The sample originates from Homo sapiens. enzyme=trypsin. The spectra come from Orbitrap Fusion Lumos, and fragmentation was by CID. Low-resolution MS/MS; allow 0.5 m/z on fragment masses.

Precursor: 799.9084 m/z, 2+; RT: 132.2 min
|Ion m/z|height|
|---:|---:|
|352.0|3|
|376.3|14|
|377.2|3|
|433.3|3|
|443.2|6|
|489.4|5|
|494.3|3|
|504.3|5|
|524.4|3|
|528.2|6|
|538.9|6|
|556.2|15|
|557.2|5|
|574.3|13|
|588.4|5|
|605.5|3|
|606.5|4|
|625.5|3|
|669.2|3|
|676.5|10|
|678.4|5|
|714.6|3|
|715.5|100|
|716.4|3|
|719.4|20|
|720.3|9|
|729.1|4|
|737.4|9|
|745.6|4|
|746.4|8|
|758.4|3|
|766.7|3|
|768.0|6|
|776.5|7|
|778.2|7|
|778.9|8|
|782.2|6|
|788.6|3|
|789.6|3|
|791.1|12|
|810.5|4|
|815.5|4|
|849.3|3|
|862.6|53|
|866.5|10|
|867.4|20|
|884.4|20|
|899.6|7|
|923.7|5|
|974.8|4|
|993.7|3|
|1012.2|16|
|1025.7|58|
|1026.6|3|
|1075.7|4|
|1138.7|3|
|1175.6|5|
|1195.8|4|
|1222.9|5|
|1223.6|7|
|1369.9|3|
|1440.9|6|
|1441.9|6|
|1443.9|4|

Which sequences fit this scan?
ENC[Carbamidomethyl]GIYFPEIK[TMT6plex] 99%

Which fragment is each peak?
376.3 is y(1)+ or a(3)+; 443.2 is b(4)-H2O+; 489.4 is y(2)+; 556.2 is b(5)-H2O+; 574.3 is b(5)+; 678.4 is y(9)++; 715.5 is y(4)+; 716.4 is y(4)+ M+1; 719.4 is b(6)-H2O+; 737.4 is b(6)+; 791.1 is p-H2O++; 862.6 is y(5)+; 866.5 is b(7)-H2O+; 867.4 is b(7)-NH3+; 884.4 is b(7)+; 1025.7 is y(6)+; 1026.6 is y(6)+ M+1; 1138.7 is y(7)+; 1195.8 is y(8)+; 1223.6 is b(10)+

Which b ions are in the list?
b5, b6, b7 and b10.

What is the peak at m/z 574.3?
For m/z 574.3, the assignment is b(5)+: the first 5 residues (ENCGI), charge 1+.

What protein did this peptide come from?
5'-nucleotidase domain-containing protein 1 (NT5DC1, Q5TFE4), residues 177 to 187.